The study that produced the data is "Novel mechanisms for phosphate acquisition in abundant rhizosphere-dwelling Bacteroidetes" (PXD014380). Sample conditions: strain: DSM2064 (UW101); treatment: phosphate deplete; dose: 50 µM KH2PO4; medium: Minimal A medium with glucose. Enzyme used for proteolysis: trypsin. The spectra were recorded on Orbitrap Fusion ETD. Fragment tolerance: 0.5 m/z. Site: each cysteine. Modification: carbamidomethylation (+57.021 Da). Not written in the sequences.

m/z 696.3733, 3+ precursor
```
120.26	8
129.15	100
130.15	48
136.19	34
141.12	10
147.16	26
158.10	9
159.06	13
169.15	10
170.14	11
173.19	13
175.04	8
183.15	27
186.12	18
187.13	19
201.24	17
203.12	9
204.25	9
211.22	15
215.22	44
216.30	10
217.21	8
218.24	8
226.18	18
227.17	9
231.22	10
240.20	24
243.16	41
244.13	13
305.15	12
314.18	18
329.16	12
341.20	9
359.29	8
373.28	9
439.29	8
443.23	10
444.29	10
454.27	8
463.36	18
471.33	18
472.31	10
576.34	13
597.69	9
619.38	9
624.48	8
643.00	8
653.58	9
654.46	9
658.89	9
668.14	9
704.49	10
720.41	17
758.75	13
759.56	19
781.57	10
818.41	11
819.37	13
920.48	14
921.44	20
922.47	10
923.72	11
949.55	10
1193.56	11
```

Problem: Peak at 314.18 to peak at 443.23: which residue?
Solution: The difference is 129.05, which corresponds to glutamate (E), residue mass 129.04.

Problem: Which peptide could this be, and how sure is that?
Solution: LEAEKPIIDEMNKLGTSAK
Estimated probability: 99%
Close rivals: none

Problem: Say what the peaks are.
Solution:
129.15,y1-H2O
147.16,y1
215.22,a2
218.24,y2
243.16,b2
305.15,y3
314.18,b3
443.23,b4
463.36,y5
576.34,y6
704.49,y7
781.57,b7
818.41,y8
949.55,y9
1193.56,y11

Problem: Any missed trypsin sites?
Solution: The sequence shows 1: after K13.

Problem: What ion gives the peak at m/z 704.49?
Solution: m/z 704.49 is due to y7, that is, the last 7 residues (KLGTSAK), charge 1+.

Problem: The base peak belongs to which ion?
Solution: Peak at m/z 129.15, assigned y1-H2O: the last residue (K), charge 1+ after loss of water.

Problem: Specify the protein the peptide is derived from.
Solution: Tetratricopeptide repeat-containing protein (SAMN02927916_1345, A0ABY0LH87, Flavobacterium anhuiense), residues 344 to 362 (shared; other genes: 2).